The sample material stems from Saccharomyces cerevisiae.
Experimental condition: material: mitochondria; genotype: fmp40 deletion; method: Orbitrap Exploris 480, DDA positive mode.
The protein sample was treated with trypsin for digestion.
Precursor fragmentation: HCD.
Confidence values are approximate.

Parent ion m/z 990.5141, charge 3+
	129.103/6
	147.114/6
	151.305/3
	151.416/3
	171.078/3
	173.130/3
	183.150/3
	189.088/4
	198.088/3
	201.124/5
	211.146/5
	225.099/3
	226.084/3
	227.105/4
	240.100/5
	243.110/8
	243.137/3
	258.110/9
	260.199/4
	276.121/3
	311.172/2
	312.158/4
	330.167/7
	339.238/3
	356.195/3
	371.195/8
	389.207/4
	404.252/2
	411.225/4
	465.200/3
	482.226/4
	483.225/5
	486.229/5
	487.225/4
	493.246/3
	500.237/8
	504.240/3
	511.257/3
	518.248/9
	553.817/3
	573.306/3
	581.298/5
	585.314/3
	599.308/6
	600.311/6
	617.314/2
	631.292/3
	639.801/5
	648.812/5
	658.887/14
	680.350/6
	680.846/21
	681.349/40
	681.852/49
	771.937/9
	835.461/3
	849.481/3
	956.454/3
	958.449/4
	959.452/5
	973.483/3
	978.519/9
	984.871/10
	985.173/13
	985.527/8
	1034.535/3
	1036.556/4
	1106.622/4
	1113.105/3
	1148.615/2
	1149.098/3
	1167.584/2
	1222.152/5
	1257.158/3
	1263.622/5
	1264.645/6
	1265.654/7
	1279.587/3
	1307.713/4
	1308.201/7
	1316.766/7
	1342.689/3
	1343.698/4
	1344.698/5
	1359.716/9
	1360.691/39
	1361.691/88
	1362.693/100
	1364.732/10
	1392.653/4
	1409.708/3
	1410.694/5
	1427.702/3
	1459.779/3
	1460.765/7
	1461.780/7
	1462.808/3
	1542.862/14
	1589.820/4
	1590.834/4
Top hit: QNITAFAHEQSSIPEPLKESIFNQLK
Match confidence: good
Other candidates: n/a
Molecular formula: C133H209N35O42 | Calculated mass: 2968.5294 Da | Protein's organism: Saccharomyces cerevisiae | Measured neutral mass: 2968.520 Da | Residues the ladder does not order: Q1-N2, A5-I13, P14-E15, P16-L17, K18-E19, S20-Q24
Peaks accounted for: [(658.887, "y11++"), (1542.862, "y13"), (771.937, "y13++"), (243.110, "b2"), (1316.766, "y11"), (147.114, "y1"), (129.103, "y1-H2O"), (648.812, "b12-H2O++"), (1106.622, "y9"), (260.199, "y2"), (1427.702, "b13"), (356.195, "b3"), (511.257, "b5-NH3"), (226.084, "b2-NH3"), (1257.158, "y22++"), (243.137, "y4-NH3++"), (849.481, "y7"), (553.817, "y9++"), (225.099, "b2-H2O")]